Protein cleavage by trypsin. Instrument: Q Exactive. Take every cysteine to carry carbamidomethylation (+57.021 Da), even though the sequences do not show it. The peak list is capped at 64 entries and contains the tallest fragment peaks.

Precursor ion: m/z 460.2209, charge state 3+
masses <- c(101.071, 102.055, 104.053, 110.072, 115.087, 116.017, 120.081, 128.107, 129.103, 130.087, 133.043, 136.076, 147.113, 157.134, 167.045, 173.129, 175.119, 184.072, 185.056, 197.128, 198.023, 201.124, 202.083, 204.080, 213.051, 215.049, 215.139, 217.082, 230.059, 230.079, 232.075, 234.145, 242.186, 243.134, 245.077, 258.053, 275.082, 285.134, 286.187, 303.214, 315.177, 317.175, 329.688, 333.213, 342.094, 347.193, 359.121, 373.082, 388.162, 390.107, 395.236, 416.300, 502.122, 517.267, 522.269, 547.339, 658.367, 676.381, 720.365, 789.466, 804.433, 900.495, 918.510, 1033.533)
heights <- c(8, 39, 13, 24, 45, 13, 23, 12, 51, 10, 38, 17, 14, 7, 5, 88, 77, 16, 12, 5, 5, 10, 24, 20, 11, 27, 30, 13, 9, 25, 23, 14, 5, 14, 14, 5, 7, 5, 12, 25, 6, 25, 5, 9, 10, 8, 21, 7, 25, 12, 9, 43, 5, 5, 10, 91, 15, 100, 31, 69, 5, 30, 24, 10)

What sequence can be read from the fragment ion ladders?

Precursor (3+) at m/z 460.2209: neutral mass 1377.641 Da.

For the y series, read from the C-terminus and start from water plus a proton (19.018):
y1 175.119: +156.101 = R
y2 303.214: +128.095 = K
y3 416.300: +113.086 = L/I
y4 547.339: +131.039 = M
y5 676.381: +129.042 = E
y6 789.466: +113.085 = L/I
y7 918.510: +129.044 = E
y8 1033.533: +115.023 = D
The gap from the last y ion to the whole peptide (MH+) is 345.12, which corresponds to residues left unassigned

From these steps alone: (345.12 Da)DELEMLKR. L stands for leucine or isoleucine, which have the same mass.

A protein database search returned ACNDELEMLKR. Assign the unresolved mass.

345.12: AC(cam)N, 345.111 by calculation
Total: 1377.638 Da calculated, 1377.641 Da from the precursor.

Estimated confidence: secure, 99%
Labelled peaks: 102.055 (Imm-E), 104.053 (Imm-M), 133.043 (Imm-C(cam)), 175.119 (y1), 202.083 (ND-CO internal), 204.080 (a2), 215.139 (EL-CO internal), 217.082 (DE-CO internal), 230.079 (ND internal), 232.075 (b2), 242.186 (LK internal), 243.134 (EL internal), 245.077 (DE internal), 275.082 (CN internal), 286.187 (y2-NH3), 303.214 (y2), 329.688 (y5-H2O^2), 359.121 (NDE internal), 390.107 (CND internal), 395.236 (y6^2), 416.300 (y3), 517.267 (y8^2), 547.339 (y4), 658.367 (y5-H2O), 676.381 (y5), 789.466 (y6), 900.495 (y7-H2O), 918.510 (y7), 1033.533 (y8)